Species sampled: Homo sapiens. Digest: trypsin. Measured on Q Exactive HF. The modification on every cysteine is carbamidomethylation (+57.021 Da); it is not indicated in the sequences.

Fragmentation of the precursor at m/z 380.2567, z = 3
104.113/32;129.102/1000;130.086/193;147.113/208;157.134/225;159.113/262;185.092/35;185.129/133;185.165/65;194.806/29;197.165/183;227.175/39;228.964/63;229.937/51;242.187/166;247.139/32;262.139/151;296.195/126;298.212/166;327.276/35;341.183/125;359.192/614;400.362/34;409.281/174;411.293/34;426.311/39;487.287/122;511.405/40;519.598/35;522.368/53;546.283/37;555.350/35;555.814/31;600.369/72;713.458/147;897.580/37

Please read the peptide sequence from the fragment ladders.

Precursor: m/z 380.2567; charge: 3+; neutral mass: 1137.748 Da.

y fragments, read from the C-terminus, starting with one water and one proton (19.018):
y1 147.113: +128.095 = K
y2 262.139: +115.026 = D
y3 359.192: +97.053 = P
y4 487.287: +128.095 = K
y5 600.369: +113.082 = L/I
y6 713.458: +113.089 = L/I
y8 897.580: +184.122 = tentatively A + L/I, order unknown
Last y ion to MH+: 241.18 = tentatively K + L/I, order unknown

Reading from the N-terminal end, the b series starts at a proton (1.007):
b2 242.187: +241.180 = tentatively K + L/I, order unknown
b4 426.311: +184.124 = tentatively A + L/I, order unknown

Together the steps give [gap 241.180][gap 184.124]LLKPDK, with each open stretch written as its mass. L is written for L/I.

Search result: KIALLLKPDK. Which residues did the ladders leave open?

Gap 241.180 -> KI (241.179)
Gap 184.124 -> AL (184.121)
Calculated mass 1137.749 Da; observed 1137.748 Da.

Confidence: 0.99
Ion assignments: 147.113 is y1; 262.139 is y2; 359.192 is y3; 487.287 is y4; 600.369 is y5; 713.458 is y6; 897.580 is y8; 242.187 is b2; 426.311 is b4; 129.102 is y1-H2O; 130.086 is y1-NH3; 341.183 is y3-H2O; 296.195 is b3-NH3; 409.281 is b4-NH3; 522.368 is b5-NH3; 157.134 is int. IA-CO; 185.129 is int. IA; 227.175 is int. LL; 298.212 is int. IAL; 411.293 is int. IALL